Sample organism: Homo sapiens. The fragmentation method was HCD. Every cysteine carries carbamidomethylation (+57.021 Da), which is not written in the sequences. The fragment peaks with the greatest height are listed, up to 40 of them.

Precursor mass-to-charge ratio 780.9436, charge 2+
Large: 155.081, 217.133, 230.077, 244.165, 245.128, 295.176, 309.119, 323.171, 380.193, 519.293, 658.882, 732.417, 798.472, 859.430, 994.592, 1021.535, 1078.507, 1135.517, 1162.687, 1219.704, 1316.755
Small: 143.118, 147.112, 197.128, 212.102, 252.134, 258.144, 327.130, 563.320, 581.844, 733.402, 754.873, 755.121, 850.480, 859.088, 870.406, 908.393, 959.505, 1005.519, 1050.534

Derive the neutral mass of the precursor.
1559.873 Da, i.e. (m/z − 1.00728) × 2.

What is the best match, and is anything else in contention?
PFPGPAPVPVEVVQK (99%)

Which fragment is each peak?
147.112	y1
155.081	internal PG
197.128	internal PV
217.133	a2
245.128	b2
252.134	internal PGP
258.144	y2-NH3
323.171	internal PGPA
519.293	internal PGPAPV
581.844	y11^2+
658.882	y13^2+
732.417	y14^2+
798.472	y7
994.592	y9
1162.687	y11
1219.704	y12
1316.755	y13

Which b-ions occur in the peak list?
b2.

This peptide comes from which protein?
WD repeat-containing protein 46 (WDR46, O15213), residues 97 to 111.

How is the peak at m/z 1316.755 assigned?
Ion: y13. m/z: 1316.755. Corresponds to the last 13 residues (PGPAPVPVEVVQK), charge 1+.

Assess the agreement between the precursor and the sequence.
The error is +0.9 ppm relative to the theoretical m/z of 780.9429.